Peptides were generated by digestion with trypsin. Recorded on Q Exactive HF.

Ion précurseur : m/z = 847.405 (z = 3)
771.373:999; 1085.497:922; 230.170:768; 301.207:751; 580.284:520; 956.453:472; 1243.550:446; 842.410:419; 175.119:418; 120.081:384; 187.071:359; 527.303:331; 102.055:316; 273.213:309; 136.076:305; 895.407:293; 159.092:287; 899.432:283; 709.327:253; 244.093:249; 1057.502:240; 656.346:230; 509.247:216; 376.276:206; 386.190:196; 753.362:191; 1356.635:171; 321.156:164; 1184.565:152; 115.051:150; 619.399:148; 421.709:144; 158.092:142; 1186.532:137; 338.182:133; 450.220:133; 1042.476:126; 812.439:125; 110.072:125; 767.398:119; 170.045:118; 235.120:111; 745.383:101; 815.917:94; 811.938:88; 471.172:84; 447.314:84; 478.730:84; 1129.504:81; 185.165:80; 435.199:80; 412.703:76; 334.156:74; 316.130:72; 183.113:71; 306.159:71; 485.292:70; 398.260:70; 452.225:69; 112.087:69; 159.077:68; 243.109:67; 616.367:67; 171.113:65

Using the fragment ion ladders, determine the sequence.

The precursor ion at m/z 847.405 carries charge 3+, so its neutral mass is 2539.193 Da.

Beginning at water plus a proton (19.018), read the y ions from the C-terminus:
y1 175.119: +156.101 = R
y2 338.182: +163.063 = Y
y3 452.225: +114.043 = N
y4 509.247: +57.022 = G
y5 580.284: +71.037 = A
y6 709.327: +129.043 = E
y7 895.407: +186.080 = W
y8 1042.476: +147.069 = F
y9 1129.504: +87.028 = S
y10 1186.532: +57.028 = G
y11 1243.550: +57.018 = G
y12 1356.635: +113.085 = L/I
The last y ion falls 1183.57 short of MH+, which corresponds to residues not identified by this step

The b series is read from the N-terminus and starts from a proton (1.007):
b1 301.207: +300.200 = A with the terminal +229.16
b2 398.260: +97.053 = P
b3 527.303: +129.043 = E
b4 656.346: +129.043 = E
b5 771.373: +115.027 = D
b6 842.410: +71.037 = A
b7 899.432: +57.022 = G
b8 956.453: +57.021 = G
b9 1085.497: +129.044 = E
b10 1184.565: +99.068 = V

Assigned peptide (tmt)-APEEDAGGEVLGGSFWEAGNYR, theoretical mass 2539.182 Da. The masses do not tell L from I, so that choice is not read from the ladders.

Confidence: 99%
Assignments:
175.119: y1
338.182: y2
452.225: y3
509.247: y4
580.284: y5
709.327: y6
895.407: y7
1042.476: y8
1129.504: y9
1186.532: y10
1243.550: y11
1356.635: y12
301.207: b1
398.260: b2
527.303: b3
656.346: b4
771.373: b5
842.410: b6
899.432: b7
956.453: b8
1085.497: b9
1184.565: b10
158.092: y1-NH3
321.156: y2-NH3
435.199: y3-NH3
753.362: b5-H2O
273.213: a1
1057.502: a9
115.051: internal GG
159.077: internal DA-CO
171.113: internal LG
187.071: internal DA
243.109: internal AGN
244.093: internal DAG
306.159: internal FW-CO
316.130: internal WE
334.156: internal FW
471.172: internal PEED
102.055: imm(E)
112.087: imm(R-NH3)
120.081: imm(F)
136.076: imm(Y)
159.092: imm(W)
230.170: cleaved tag